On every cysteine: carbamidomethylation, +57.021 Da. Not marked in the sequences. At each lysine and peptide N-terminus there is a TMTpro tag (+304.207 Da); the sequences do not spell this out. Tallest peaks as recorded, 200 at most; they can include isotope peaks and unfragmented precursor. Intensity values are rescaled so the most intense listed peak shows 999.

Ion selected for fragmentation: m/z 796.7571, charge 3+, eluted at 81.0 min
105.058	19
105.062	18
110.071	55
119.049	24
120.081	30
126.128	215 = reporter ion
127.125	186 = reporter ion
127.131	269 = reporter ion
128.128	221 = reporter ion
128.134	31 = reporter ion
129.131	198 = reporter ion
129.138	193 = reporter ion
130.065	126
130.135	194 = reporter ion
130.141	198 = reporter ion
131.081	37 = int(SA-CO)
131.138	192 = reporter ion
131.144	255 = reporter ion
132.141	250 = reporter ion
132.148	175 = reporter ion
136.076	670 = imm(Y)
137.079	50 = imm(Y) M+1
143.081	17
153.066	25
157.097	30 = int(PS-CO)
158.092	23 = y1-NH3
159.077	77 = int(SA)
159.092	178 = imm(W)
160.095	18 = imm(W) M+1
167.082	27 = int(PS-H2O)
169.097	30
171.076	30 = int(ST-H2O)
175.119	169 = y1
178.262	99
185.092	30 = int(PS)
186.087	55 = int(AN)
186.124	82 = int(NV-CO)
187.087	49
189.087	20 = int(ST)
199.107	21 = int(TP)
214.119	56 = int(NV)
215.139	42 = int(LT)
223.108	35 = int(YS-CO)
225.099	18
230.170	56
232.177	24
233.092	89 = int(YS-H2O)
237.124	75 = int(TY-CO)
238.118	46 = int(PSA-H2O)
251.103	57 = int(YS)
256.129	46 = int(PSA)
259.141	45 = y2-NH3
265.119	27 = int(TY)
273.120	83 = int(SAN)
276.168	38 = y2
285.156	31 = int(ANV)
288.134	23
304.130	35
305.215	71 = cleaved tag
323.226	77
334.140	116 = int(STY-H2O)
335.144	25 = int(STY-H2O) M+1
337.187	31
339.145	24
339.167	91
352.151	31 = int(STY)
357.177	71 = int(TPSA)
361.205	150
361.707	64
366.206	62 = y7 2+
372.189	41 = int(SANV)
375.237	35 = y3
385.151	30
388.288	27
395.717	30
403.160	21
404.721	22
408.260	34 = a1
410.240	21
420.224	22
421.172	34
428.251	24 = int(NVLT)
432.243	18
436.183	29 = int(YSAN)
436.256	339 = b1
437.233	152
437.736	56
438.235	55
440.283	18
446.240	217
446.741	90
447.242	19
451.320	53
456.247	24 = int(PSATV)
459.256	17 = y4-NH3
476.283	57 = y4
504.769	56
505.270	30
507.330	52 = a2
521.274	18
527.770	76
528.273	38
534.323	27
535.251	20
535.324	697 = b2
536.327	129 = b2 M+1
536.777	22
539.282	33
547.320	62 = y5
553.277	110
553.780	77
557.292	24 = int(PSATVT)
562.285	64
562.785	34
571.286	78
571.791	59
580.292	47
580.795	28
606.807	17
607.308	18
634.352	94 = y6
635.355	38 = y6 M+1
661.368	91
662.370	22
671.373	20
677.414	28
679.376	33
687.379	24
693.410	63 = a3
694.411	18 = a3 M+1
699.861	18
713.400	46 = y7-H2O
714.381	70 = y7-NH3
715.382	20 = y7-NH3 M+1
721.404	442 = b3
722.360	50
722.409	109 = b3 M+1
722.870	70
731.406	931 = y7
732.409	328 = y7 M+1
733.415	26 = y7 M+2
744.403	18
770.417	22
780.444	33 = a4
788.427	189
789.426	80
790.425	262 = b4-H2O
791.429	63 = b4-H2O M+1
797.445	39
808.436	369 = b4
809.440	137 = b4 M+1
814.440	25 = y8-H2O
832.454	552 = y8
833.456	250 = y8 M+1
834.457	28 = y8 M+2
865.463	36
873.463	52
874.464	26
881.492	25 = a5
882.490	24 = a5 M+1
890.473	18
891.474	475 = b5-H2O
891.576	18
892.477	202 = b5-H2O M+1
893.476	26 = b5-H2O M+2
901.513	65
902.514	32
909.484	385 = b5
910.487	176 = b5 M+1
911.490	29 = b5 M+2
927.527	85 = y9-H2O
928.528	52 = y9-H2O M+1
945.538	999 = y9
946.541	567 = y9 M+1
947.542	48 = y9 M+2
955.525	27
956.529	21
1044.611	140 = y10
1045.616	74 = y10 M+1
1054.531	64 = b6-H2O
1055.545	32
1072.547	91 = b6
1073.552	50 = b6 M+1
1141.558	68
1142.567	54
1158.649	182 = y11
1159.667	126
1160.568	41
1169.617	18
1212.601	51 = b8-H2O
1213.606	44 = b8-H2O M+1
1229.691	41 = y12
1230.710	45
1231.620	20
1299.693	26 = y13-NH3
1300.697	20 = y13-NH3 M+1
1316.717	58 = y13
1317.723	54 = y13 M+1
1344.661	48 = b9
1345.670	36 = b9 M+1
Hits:
  MVWSTYSANVLTPSATVTR	0.99
Modified residues: only the fixed ones
Share of listed intensity explained: 78%
Measured neutral mass: 2387.249 Da

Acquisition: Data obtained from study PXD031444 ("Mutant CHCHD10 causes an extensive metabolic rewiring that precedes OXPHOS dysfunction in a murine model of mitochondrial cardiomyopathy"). Biological source: Mus musculus. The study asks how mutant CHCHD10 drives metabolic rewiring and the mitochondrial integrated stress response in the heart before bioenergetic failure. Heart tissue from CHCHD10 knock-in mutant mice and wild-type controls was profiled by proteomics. Sample details: material: heart. For digestion, trypsin was used. Run on Orbitrap Fusion Lumos, fragmented with HCD.